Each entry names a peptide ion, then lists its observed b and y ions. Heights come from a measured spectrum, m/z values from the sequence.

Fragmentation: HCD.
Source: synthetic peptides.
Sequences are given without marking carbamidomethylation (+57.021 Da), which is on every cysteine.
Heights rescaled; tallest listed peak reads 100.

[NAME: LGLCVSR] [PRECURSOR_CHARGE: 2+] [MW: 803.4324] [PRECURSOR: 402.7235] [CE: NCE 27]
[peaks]
[171.113,16] "b2+"
[175.119,4] "y1+"
[261.129,5] "y4++"
[262.151,9] "y2+"
[284.197,3] "b3+"
[317.671,15] "y5++"
[346.181,1] "y6++"
[361.219,22] "y3+"
[521.250,70] "y4+"
[634.334,30] "y5+"
[691.356,100] "y6+"

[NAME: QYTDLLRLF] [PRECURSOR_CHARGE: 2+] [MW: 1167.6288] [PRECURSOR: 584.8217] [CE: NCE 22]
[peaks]
[166.086,29] "y1+"
[279.170,35] "y2+"
[292.129,42] "b2+"
[331.223,1] "y5++"
[393.177,9] "b3+"
[435.271,80] "y3+"
[439.261,25] "y7++"
[445.740,5] "b7++"
[502.282,21] "b8++"
[508.204,3] "b4+"
[520.792,3] "y8++"
[548.355,100] "y4+"
[621.288,6] "b5+"
[661.440,44] "y5+"
[734.372,4] "b6+"
[776.466,51] "y6+"
[877.514,96] "y7+"
[890.473,8] "b7+"
[1003.557,3] "b8+"
[1040.578,9] "y8+"

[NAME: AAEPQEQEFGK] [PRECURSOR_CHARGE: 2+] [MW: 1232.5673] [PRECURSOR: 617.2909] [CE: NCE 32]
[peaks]
[143.081,39] "b2+"
[147.113,5] "y1+"
[204.134,13] "y2+"
[272.124,9] "b3+"
[351.203,14] "y3+"
[480.245,8] "y4+"
[481.733,100] "y8++"
[608.304,10] "y5+"
[737.346,23] "y6+"
[865.405,16] "y7+"
[962.458,75] "y8+"
[1091.500,4] "y9+"